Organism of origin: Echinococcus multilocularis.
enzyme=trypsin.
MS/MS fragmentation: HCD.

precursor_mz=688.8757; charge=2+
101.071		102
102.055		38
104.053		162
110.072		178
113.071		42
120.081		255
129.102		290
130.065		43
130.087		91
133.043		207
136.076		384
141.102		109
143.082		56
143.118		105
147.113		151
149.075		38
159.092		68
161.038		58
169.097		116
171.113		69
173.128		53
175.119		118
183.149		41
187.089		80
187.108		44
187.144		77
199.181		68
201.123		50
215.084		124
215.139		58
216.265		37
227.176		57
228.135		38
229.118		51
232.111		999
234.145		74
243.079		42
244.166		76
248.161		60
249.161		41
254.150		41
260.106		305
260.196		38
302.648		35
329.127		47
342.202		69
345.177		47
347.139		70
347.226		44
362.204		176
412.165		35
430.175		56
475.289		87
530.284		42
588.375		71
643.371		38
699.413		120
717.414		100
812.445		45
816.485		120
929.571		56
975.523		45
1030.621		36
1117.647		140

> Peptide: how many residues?
12 residues long.

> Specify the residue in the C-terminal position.
The residue is lysine (K).

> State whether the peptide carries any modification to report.
Yes, this peptide carries carbamidomethylation on C1.

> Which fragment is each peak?
a2 = 232.11 | b2 = 260.11 | y1-H2O = 129.10 | a1 = 133.04 | y3 = 362.20 | y1 = 147.11 | y10 = 1117.65 | y7 = 816.49 | internal VS-H2O = 169.10 | y6 = 717.41 | y1-NH3 = 130.09 | y4 = 475.29 | internal TL-CO = 187.14 | y5 = 588.38 | b3 = 347.14 | internal LVE = 342.20 | internal LI-CO = 199.18 | y2 = 248.16 | internal TL = 215.14 | internal LI = 227.18 | b4-H2O = 430.18 | y8 = 929.57 | internal VE = 229.12 | internal VE-CO = 201.12 | y3-NH3 = 345.18 | b3-H2O = 329.13 | internal VS = 187.11 | internal IN = 228.14 | E immonium = 102.06 | y9 = 1030.62

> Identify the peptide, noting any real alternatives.
C(+57.02)VSTLVELINTK - 99%

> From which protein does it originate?
AP complex subunit beta (EmuJ_000240100, A0A087W1W6), residues 407 to 418.

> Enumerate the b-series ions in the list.
b2 and b3.

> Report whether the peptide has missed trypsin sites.
No, none.

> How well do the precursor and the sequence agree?
The m/z calculates to 688.8763, so the error is -0.9 ppm.